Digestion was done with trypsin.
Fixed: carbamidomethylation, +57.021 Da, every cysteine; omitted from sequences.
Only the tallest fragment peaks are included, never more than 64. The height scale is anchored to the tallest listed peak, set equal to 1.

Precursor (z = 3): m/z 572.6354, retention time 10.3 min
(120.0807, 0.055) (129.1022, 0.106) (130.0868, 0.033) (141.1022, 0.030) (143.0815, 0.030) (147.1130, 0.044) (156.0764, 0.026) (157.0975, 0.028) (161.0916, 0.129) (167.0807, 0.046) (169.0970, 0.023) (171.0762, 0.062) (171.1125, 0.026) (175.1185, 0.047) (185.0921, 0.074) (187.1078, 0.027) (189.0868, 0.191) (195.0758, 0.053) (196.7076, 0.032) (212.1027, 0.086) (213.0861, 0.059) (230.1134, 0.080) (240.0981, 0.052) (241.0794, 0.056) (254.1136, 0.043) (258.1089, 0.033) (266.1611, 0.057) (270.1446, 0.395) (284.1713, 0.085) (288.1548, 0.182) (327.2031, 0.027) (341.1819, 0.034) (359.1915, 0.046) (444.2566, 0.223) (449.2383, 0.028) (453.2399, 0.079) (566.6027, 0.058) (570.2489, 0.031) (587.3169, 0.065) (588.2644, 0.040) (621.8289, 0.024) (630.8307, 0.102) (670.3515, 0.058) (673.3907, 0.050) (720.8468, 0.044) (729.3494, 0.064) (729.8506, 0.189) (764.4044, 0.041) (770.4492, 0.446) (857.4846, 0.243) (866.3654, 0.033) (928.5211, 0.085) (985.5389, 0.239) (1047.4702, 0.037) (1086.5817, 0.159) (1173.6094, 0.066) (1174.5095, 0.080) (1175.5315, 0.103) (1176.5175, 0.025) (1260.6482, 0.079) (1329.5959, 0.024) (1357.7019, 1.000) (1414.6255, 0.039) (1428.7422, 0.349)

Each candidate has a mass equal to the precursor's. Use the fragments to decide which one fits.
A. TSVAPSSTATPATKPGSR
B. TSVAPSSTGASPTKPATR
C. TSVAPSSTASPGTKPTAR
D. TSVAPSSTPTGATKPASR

Candidate B: TSVAPSSTGASPTKPATR. Matches among the b and y ions: 13 for A, 18 for B, 15 for C and 13 for D.

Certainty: near certain
Peaks accounted for: AP-CO internal = 141.1022, PS-CO internal = 157.0975, a2 = 161.0916, PS-H2O internal = 167.0807, AP internal = 169.0970, b2-H2O = 171.0762, VA internal = 171.1125, y1 = 175.1185, PS internal = 185.0921, SV internal = 187.1078, b2 = 189.0868, TGA-H2O internal = 212.1027, TGA internal = 230.1134, b3-H2O = 270.1446, b3 = 288.1548, PTK internal = 327.2031, b4-H2O = 341.1819, b4 = 359.1915, y4 = 444.2566, y12²⁺ = 587.3169, y13-H2O²⁺ = 621.8289, y13²⁺ = 630.8307, y14-H2O²⁺ = 670.3515, y6 = 673.3907, y16²⁺ = 764.4044, y7 = 770.4492, y8 = 857.4846, y9 = 928.5211, y10 = 985.5389, y11 = 1086.5817, y12 = 1173.6094, y13 = 1260.6482, y14 = 1357.7019, y15 = 1428.7422